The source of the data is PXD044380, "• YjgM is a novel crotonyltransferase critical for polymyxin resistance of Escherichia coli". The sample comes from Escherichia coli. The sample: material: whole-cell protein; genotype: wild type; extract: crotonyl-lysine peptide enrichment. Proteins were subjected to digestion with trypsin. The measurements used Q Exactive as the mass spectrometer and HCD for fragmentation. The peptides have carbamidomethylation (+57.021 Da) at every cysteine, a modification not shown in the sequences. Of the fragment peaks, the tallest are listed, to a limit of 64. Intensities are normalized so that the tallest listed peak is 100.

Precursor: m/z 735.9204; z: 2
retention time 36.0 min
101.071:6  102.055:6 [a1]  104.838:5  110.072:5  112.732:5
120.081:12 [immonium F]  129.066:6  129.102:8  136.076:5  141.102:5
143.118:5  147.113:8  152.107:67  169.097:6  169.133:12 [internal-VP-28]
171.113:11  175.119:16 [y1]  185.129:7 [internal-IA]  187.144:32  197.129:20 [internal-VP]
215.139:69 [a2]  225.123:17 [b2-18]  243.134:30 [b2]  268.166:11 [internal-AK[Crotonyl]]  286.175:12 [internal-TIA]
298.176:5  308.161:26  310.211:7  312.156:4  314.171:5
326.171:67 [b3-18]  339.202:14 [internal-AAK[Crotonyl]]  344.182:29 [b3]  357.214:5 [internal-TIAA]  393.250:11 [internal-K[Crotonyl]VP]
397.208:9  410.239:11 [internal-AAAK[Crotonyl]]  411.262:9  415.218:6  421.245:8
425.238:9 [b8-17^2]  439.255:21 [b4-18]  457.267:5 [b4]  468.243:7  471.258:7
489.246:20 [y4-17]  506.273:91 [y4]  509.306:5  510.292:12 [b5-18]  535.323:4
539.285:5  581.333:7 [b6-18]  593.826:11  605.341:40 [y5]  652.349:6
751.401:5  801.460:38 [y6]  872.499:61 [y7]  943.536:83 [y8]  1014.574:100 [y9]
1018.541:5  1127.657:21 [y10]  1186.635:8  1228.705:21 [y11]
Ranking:
#1 EITIAAAK[Crotonyl]VPSFR, probability 0.99
Mods: crotonylation on K8 | Theoretical neutral mass: 1469.8242 Da | Mass error: +1.4 ppm | Explained intensity: 74% | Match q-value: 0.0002 | Species: Escherichia coli